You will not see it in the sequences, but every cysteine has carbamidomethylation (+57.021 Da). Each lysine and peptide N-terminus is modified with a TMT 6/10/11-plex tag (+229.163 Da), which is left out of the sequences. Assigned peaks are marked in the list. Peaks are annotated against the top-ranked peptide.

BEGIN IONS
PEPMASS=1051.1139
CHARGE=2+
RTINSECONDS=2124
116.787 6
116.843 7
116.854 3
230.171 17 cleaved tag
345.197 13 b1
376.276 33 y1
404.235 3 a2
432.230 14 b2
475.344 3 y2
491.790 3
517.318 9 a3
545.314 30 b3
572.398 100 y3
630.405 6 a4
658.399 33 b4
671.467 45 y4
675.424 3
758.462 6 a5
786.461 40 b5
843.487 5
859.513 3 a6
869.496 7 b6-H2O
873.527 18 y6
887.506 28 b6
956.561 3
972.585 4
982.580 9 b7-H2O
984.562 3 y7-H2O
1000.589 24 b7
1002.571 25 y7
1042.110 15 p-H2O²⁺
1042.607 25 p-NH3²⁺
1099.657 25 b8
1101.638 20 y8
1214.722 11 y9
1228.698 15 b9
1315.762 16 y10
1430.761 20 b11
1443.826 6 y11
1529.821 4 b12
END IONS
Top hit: DSLLQTLVESDVPVK, 99%
PTMs: only the fixed ones
Calculated mass: 2100.2084 Da
Share of listed intensity explained: 95%
Protein match: Ion transport domain-containing protein (CHLRE_10g434600v5, A0A2K3DA34)
Position in protein: 1359-1373
Species: Chlamydomonas reinhardtii
Neutral mass: 2100.213 Da
Order taken from the database: S10-D11

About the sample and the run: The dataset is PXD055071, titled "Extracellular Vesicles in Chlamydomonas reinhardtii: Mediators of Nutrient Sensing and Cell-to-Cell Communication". The sample was sourced from Chlamydomonas reinhardtii. Sample details: material: extracellular vesicles from culture medium. Enzymatic digestion was performed using trypsin. Spectra were acquired by HCD fragmentation; the instrument was Orbitrap Fusion.